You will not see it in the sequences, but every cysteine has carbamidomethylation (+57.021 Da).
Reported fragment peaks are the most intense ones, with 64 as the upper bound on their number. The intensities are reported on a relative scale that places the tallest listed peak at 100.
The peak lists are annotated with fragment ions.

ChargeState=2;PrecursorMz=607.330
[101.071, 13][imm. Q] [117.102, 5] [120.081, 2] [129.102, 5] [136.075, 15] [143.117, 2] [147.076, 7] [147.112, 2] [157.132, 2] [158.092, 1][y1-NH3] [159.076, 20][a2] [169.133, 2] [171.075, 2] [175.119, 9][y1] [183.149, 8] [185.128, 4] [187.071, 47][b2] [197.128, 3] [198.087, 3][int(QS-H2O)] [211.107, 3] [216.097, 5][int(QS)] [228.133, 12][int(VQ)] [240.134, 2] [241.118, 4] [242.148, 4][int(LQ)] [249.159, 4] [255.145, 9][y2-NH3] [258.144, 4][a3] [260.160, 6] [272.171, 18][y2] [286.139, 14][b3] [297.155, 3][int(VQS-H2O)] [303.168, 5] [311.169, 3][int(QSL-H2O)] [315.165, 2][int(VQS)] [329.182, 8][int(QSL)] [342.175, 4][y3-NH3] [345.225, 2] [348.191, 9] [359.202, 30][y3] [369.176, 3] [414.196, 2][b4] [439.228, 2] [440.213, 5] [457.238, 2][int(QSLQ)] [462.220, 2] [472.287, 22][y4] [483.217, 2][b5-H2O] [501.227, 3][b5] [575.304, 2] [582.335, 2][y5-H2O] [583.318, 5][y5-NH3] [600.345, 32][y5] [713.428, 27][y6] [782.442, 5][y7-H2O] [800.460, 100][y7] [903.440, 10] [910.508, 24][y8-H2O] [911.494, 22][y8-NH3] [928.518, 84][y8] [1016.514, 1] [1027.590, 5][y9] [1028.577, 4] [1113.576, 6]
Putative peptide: DAVQSLQLSPR
How sure: 0.99
Chemical formula: C51H88N16O18
Monoisotopic mass: 1212.6463 Da
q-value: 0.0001
Protein match: RAS protein activator like-3 (RASAL3, Q86YV0)
Species: Homo sapiens
Observed mass: 1212.645 Da

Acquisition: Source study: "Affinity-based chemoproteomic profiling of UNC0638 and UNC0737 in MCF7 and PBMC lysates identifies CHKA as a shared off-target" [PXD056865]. The sample was sourced from Homo sapiens. Sample details: strain: peripheral blood mononuclear cells; material: whole cell lysate; extract: affinity pull-down on immobilised UNC0965 (biotinylated UNC0638). Cleaved with trypsin. Spectra were acquired on Q Exactive. Fragment peaks have been charge-reduced to 1+ wherever their charge could be determined.